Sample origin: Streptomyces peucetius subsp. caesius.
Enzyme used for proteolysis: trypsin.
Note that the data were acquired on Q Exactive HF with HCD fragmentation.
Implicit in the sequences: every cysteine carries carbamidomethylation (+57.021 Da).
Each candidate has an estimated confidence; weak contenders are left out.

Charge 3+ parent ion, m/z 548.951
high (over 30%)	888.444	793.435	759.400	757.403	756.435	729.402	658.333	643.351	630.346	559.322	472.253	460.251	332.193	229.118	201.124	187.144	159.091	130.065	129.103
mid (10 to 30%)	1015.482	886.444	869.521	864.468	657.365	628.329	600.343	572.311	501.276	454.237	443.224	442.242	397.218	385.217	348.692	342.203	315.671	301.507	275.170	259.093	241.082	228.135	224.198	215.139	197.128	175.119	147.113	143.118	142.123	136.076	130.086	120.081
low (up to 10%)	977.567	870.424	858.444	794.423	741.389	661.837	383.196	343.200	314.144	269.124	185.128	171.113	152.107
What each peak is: none
Sequence: no reliable match